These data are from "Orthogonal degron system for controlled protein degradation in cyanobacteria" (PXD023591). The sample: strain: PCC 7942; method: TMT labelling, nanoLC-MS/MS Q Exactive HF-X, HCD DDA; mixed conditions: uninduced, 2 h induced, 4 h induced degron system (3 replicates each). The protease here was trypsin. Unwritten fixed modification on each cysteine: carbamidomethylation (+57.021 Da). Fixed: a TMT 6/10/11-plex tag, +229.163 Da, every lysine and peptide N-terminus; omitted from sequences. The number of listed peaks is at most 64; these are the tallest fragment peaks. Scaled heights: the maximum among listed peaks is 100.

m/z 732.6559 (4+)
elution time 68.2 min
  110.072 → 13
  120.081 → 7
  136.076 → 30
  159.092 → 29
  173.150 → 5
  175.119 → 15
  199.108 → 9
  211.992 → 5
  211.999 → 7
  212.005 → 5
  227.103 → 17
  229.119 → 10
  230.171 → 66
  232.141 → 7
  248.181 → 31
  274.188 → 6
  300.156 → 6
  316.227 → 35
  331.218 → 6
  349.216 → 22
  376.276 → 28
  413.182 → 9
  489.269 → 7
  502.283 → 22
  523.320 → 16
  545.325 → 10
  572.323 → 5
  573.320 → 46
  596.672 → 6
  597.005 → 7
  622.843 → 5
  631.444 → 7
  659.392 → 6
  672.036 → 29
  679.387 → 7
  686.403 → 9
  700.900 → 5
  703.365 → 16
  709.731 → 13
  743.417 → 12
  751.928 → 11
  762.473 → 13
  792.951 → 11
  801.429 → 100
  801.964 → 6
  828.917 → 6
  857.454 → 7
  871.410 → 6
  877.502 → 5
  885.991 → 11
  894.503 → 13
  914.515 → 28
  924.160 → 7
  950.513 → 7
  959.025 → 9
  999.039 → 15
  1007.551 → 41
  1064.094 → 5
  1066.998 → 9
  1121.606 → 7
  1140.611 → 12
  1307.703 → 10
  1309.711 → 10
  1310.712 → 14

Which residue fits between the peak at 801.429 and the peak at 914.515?
That is a gap of 113.086, so it matches leucine or isoleucine (L/I) (residue mass 113.084).

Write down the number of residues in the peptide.
It contains 21 residues.

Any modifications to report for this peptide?
None to report.

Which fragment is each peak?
{"b6": 801.429, "intact tag": 230.171, "b4": 573.320, "y14^2": 1007.551, "y3^2": 316.227, "y14^3": 672.036, "immonium W": 159.092, "b7": 914.515, "y1": 376.276, "b3": 502.283, "y6^3": 349.216, "internal PE": 227.103, "y6^2": 523.320, "y14-17^2": 999.039, "y15^3": 709.731, "y12^2": 894.503, "b9": 1140.611, "y10-17^2": 743.417, "y12-17^2": 885.991, "y10^2": 751.928, "y11-17^2": 792.951, "internal LD": 229.119, "a4": 545.325, "internal PEW": 413.182, "internal PE-28": 199.108, "b5": 686.403, "y13^2": 959.025, "y12^3+i": 597.005, "y16^2": 1121.606, "y13-17^2": 950.513, "y3": 631.444, "y9-17^2": 679.387, "internal ALD": 300.156, "y12^3": 596.672, "b1": 331.218, "y7-17^2": 572.323, "y8-17^2": 622.843, "y15^2": 1064.094}

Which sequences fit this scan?
#1 TGNALDLPEWVQLTDREEVRK (prob. 99%)

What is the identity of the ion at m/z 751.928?
m/z 751.928 corresponds to y10^2, i.e. the last 10 residues (QLTDREEVRK), charge 2+.